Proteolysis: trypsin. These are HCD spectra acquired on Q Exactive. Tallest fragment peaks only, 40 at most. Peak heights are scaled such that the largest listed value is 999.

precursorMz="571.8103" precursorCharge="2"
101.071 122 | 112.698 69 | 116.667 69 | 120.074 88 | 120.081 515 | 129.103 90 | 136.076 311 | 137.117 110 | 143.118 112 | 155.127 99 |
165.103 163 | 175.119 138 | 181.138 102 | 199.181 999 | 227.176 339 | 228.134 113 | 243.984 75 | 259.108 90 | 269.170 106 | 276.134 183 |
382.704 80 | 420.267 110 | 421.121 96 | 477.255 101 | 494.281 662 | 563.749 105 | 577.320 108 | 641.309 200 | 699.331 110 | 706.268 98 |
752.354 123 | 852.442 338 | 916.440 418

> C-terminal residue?
Lysine, written K.

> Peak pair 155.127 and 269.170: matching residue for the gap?
gap=114.043; residue=asparagine (N); residue mass=114.043

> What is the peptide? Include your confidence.
LIFQM[Oxidation]PQNK[Label:13C(6)15N(2)] (confidence 0.99)

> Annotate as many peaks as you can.
155.127 = y1+ +K[Label:13C(6)15N(2)], 269.170 = y2+ +N, 494.281 = y4+ +PQ, 641.309 = y5+ +M[Oxidation], 916.440 = y7+ +FQ, 227.176 = b2+ +LI, 137.117 = y1-H2O+, 477.255 = y4-NH3+, 577.320 = y5-CH4SO+, 752.354 = y6-NH3+, 852.442 = y7-CH4SO+, 199.181 = a2+, 276.134 = internal FQ, 101.071 = imm(Q), 120.081 = imm(F)

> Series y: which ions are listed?
y1, y2, y4, y5 and y7.